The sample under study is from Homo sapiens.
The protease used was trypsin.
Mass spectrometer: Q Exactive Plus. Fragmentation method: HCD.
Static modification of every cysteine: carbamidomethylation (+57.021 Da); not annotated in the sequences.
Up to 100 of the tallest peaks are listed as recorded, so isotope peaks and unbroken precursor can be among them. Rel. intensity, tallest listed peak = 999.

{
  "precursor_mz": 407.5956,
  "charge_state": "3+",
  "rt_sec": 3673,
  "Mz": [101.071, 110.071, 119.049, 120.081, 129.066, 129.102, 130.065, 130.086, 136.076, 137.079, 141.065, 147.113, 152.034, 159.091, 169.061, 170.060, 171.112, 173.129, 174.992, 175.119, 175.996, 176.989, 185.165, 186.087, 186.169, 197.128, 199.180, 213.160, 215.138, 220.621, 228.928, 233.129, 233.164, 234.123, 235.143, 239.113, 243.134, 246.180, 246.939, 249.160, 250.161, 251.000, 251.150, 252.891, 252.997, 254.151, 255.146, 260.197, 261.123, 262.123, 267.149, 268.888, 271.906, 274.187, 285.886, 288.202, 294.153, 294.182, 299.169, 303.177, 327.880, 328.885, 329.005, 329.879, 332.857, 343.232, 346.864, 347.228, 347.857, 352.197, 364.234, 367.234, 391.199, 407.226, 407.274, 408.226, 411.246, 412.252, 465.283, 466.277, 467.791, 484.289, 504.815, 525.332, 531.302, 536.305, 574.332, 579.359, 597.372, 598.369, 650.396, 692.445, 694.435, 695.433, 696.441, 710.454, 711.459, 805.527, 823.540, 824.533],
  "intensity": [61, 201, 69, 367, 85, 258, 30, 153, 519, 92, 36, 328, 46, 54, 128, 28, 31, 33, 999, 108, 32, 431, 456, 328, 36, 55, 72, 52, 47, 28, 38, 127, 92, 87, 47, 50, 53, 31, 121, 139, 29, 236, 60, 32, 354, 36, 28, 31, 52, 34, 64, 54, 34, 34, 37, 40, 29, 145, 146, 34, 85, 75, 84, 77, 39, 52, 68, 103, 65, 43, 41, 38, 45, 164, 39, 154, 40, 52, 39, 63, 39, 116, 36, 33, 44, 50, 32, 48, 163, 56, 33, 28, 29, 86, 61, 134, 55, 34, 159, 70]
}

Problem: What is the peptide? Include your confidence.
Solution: VIGQLLLHTVK
P(correct): 99%

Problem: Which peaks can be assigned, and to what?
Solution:
101.071 → Imm-Q
110.071 → Imm-H
129.102 → y1-H2O
130.086 → y1-NH3
147.113 → y1
185.165 → a2
186.169 → a2 iso1
213.160 → b2
246.180 → y2
299.169 → internal IGQ
347.228 → y3
352.197 → internal LHT
364.234 → internal LLH
465.283 → internal LLHT
466.277 → y4-H2O
467.791 → y8-NH3²⁺
484.289 → y4
504.815 → y9²⁺
579.359 → y5-H2O
597.372 → y5
692.445 → y6-H2O
710.454 → y6
711.459 → y6 iso1
805.527 → y7-H2O
823.540 → y7